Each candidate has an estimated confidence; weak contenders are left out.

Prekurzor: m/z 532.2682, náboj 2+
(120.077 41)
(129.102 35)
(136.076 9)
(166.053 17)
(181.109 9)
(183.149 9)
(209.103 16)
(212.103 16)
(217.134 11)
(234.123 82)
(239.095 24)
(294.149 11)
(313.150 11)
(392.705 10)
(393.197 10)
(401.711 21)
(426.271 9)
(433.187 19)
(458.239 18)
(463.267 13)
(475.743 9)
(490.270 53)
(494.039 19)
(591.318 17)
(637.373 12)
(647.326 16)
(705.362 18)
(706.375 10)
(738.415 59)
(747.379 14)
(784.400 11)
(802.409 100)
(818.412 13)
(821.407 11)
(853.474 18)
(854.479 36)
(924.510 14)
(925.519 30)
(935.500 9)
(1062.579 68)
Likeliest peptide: NFPNTPVKM(+15.99)
Confidence: 99%
Mods: oxidation on M9; Calculated monoisotopic mass: 1062.5168 Da; Error: +4.7 ppm; Intensity explained: 46%; Bonds covered: 6 of 8; Protein match: Lysine-specific demethylase 9 (RSBN1, Q5VWQ0); Species: Homo sapiens; Order not fixed by the main ion series: N1-F2, P6-V7
Interpreted peaks: 166.053 = y1, 234.123 = a2, 294.149 = y2, 313.150 = PNT internal, 392.705 = y7-H2O++, 393.197 = y7-NH3++, 401.711 = y7++, 426.271 = y4-CH4SO, 490.270 = y4, 591.318 = y5, 705.362 = y6, 738.415 = y7-CH4SO, 784.400 = y7-H2O, 802.409 = y7

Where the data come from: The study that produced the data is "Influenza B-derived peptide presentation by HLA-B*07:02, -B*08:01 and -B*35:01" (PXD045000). Species: Homo sapiens. The study identifies influenza B virus peptides presented by HLA-B*07:02, -B*08:01 and -B*35:01, using C1R B-lymphoblastoid cells transfected with each allele, infected with influenza B or left uninfected, and profiling HLA class I immunopeptidomes. This deposit holds the uninfected C1R.B*07:02 and C1R.B*35:01 samples, each split into 9 peptide fraction pools. The sample: strain: C1R.B*35:01; material: B-lymphoblastoid cells; genotype: transfected with HLA-B*35:01; treatment: uninfected; extract: HLA class I peptides immunopurified with W6/32 antibody; fraction: pool 8. Undigested sample; no protease applied. Spectrometer: Q Exactive.